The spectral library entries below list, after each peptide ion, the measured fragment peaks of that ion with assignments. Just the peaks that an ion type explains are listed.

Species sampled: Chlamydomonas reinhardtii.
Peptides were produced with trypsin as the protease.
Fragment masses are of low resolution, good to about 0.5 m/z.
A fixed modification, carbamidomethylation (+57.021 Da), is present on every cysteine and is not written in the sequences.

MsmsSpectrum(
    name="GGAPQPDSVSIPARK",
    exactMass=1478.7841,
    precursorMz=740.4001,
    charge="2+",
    mz=np.array([394.12, 471.39, 472.43, 623.27, 648.08, 671.40, 672.35, 857.55, 858.58, 955.62, 991.55, 1009.57, 1069.69, 1070.69, 1179.71, 1180.64]),
    intensity=np.array([8, 69, 14, 9, 100, 19, 10, 23, 10, 9, 9, 21, 60, 26, 10, 12]),
    label=["b5-17", "y4", "y4 iso1", "b7", "y12^2+", "y6", "y6 iso1", "y8", "y8 iso1", "y9-17", "b11-18", "b11", "y10", "y10 iso1", "y11-18", "y11-17"]
)
Estimated probability: 0.99

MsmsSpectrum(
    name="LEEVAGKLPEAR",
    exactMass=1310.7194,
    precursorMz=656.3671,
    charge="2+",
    mz=np.array([215.09, 243.14, 246.13, 372.20, 421.47, 443.27, 470.94, 472.27, 473.24, 514.36, 526.44, 535.46, 542.32, 585.35, 586.33, 647.27, 713.41, 727.44, 770.48, 771.51, 812.51, 822.54, 824.54, 840.52, 841.53, 842.59, 940.64, 941.54, 1066.62, 1067.58, 1069.62, 1109.64]),
    intensity=np.array([6, 17, 40, 24, 7, 16, 37, 67, 8, 17, 15, 71, 11, 55, 12, 27, 19, 14, 81, 30, 7, 8, 7, 36, 100, 33, 16, 7, 43, 20, 10, 6]),
    label=["a2", "b2", "y2", "b3", "y8^2+", "a4", "y9^2+", "y4", "y4 iso1", "a5", "y10-18^2+", "y10^2+", "b5", "y5", "y5 iso1", "precursor-18^2+", "y6", "b7", "y7", "y7 iso1", "a8", "b8-18", "y8-17", "b8", "y8", "y8 iso1", "y9", "y9 iso1", "b10", "b10 iso1", "y10", "a11"]
)
Estimated probability: 0.99

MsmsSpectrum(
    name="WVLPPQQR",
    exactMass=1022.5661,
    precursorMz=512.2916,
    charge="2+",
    mz=np.array([258.15, 286.16, 313.30, 369.66, 371.24, 399.24, 400.25, 503.09, 528.24, 625.36, 626.35, 738.48, 739.48]),
    intensity=np.array([23, 46, 11, 15, 14, 51, 9, 42, 4, 100, 30, 48, 19]),
    label=["a2", "b2", "y5^2+", "y6^2+", "a3", "b3", "b3 iso1", "precursor-18^2+", "y4", "y5", "y5 iso1", "y6", "y6 iso1"]
)
Estimated probability: 0.98